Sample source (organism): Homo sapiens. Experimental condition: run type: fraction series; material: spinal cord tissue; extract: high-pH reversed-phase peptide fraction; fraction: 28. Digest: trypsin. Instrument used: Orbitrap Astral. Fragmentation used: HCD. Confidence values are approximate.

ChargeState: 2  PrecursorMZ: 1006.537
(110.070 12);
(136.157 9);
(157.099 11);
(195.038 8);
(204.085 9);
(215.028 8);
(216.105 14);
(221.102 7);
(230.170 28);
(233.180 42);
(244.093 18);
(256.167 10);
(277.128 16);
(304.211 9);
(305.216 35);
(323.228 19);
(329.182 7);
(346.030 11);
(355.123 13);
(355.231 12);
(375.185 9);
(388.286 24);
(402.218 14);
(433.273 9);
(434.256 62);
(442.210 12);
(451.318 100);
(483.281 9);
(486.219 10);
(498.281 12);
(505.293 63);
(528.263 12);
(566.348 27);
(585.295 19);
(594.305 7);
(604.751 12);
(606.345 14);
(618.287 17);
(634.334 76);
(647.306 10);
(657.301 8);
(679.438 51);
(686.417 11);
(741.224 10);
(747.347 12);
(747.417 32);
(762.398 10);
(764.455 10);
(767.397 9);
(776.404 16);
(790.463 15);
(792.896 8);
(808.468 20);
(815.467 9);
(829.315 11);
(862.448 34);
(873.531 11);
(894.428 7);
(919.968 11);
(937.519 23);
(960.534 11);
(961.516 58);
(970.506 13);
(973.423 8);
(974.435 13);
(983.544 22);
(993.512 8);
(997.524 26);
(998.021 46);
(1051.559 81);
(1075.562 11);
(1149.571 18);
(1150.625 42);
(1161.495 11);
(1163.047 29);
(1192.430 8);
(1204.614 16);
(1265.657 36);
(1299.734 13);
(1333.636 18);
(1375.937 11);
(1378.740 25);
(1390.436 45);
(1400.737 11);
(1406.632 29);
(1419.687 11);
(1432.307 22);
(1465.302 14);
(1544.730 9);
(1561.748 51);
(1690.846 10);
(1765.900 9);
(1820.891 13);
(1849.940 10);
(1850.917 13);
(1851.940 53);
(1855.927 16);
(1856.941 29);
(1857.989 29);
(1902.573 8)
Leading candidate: [TMTpro]-EAELDVNEELDK[TMTpro]
Probability: 0.99
Mods: a TMTpro tag on the N-terminus and a TMTpro tag on K12; Formula: C74[13C]14H144N16[15N]4O32; Residues the ladder does not order: none
Ion assignments: 451.318 [y1], 566.348 [y2], 679.438 [y3], 808.468 [y4], 937.519 [y5], 1051.559 [y6], 1150.625 [y7], 1265.657 [y8], 1378.740 [y9], 434.256 [b1], 505.293 [b2], 634.334 [b3], 747.417 [b4], 862.448 [b5], 961.516 [b6], 1075.562 [b7], 1204.614 [b8], 1333.636 [b9], 1561.748 [b11], 790.463 [y4-H2O], 1544.730 [b11-NH3], 606.345 [a3], 997.524 [p-H2O 2+], 998.021 [p-NH3 2+], 244.093 [internal NE], 486.219 [internal NEEL], 305.216 [intact tag]